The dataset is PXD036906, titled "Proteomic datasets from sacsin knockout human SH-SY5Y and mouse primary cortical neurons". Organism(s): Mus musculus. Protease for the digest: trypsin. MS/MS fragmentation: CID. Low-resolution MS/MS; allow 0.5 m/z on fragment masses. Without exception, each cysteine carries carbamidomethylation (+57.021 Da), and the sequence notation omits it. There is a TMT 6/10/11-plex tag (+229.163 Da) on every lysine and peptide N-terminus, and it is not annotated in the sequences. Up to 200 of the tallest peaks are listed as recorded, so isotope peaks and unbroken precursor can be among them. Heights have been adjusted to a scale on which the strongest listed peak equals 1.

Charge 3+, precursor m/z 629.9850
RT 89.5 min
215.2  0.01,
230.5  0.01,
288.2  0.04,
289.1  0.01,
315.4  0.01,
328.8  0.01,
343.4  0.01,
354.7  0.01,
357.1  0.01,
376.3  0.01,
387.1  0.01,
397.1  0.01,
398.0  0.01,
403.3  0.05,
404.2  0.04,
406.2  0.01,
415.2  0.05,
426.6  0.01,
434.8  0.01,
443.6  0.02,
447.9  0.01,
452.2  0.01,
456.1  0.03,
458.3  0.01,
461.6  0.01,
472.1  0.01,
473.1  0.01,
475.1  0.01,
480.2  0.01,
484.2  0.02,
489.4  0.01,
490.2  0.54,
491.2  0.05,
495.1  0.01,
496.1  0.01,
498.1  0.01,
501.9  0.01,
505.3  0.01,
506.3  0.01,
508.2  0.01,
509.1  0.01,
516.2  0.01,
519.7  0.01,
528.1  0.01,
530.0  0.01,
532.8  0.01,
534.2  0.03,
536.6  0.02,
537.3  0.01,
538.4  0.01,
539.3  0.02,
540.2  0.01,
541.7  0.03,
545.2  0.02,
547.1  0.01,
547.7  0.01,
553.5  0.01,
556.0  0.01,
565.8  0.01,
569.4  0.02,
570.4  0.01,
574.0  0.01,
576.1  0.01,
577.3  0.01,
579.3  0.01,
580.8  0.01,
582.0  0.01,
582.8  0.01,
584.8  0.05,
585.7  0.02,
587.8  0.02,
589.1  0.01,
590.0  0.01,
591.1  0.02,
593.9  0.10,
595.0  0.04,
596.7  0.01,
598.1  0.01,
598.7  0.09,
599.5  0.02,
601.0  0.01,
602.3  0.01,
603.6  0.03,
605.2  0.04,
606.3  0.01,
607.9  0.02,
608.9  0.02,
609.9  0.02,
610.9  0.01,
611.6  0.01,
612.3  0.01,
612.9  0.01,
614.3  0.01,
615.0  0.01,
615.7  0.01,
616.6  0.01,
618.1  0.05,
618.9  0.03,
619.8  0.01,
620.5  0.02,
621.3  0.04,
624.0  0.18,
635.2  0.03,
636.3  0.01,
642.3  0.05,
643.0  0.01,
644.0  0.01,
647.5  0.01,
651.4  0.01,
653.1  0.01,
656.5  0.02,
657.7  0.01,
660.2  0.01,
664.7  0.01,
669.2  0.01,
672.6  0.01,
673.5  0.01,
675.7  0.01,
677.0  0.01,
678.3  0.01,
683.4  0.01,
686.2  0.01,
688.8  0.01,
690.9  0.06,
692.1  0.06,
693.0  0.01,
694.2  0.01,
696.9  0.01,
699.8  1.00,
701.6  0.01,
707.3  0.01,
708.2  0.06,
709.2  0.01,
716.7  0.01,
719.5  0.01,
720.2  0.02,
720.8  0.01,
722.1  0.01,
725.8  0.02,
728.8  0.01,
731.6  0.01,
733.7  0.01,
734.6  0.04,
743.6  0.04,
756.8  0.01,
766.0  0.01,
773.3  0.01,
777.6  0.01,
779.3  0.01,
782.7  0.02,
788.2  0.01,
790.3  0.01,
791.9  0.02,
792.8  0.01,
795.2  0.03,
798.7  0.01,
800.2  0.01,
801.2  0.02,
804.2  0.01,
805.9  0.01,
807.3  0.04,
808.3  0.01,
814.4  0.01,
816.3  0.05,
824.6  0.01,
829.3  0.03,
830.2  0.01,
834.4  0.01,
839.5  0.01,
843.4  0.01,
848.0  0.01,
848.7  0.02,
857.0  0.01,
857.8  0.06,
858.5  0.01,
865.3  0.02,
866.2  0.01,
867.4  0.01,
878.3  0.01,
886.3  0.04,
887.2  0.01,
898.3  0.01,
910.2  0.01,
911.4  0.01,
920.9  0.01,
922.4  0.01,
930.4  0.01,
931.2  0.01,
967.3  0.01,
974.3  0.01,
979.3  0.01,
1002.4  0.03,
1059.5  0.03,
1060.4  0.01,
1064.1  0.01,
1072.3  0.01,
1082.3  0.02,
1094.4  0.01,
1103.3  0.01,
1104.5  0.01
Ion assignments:
490.2: y4+
605.2: y5+
692.1: y6+
829.3: y7+
415.2: y7++
886.3: y8+
456.1: b2+
569.4: b3+
816.3: b5+
1002.4: b6+
1059.5: b7+
598.7: b8++
642.3: b9++
699.8: b10++
791.9: b12++
624.0: p-H2O+++
491.2: y4+ isotope
570.4: b3+ isotope
606.3: y5+ isotope
693.0: y6+ isotope
830.2: y7+ isotope
887.2: y8+ isotope
1060.4: b7+ isotope
Best candidate: LLISCWGHSDPSMR
Estimated probability: 99%
Chemical formula: C79[13C]4H131N22[15N]O23S2
Calculated monoisotopic mass: 1886.9334 Da
Error: -0.1 ppm
Explained intensity: 52%
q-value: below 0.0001